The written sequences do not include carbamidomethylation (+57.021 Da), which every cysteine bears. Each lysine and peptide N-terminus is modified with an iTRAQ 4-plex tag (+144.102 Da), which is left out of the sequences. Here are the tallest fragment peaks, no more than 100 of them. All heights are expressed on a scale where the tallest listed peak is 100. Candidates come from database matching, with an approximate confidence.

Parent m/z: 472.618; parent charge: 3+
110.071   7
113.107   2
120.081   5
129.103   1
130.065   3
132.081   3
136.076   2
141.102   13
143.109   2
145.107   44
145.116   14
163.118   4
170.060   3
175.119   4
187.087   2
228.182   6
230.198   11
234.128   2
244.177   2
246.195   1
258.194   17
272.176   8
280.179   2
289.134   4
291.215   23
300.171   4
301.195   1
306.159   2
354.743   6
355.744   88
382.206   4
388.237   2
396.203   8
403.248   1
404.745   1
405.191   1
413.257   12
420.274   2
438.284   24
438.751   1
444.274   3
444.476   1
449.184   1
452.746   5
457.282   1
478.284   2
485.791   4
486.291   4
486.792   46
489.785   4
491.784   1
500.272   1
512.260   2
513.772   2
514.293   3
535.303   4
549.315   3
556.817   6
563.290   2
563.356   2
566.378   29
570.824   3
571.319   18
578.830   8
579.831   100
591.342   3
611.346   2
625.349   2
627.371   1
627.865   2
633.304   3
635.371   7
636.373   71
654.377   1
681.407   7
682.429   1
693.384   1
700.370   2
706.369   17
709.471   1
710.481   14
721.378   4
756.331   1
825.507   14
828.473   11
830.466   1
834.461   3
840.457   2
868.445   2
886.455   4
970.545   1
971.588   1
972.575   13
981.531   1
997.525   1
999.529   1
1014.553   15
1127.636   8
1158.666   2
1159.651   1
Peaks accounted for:
ion	m/z
y6++	579.83
y3++	355.74
y5++	486.79
y2	438.28
y1	291.22
y6-NH3++	571.32
b4	706.37
b1	258.19
y3	710.48
y4	825.51
y5	972.58
y4++	413.26
a1	230.20
imm F	120.08
FDK internal	535.30
WFDK internal	721.38
b5++	489.79
b2	444.27
b3	591.34
y6-H2O++	570.82
y2-H2O	420.27
y6	1158.67
WFD internal	449.18
y4-NH3++	404.75
Proposed sequence: IWFDKFK
Assignment confidence: 99%
Alternatives: n/a
Formula: C63[13C]9H106N13[15N]3O13
Calculated mass: 1414.8338 Da
Explained intensity: 52%
Bonds covered: 6 of 6
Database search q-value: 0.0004
From protein: Elongation factor 1-delta (EEF1D, P29692)
Organism: Homo sapiens
Precursor neutral mass: 1414.832 Da
Order not fixed by the main ion series: none

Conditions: The sample originates from Homo sapiens. The sample: strain: HCT116; material: cells; health: colorectal cancer; itraq mix: metastatic clone (116, 117) vs non-metastatic parent clone (114, 115). The enzyme used for digestion was trypsin. Instrument: LTQ Orbitrap Velos.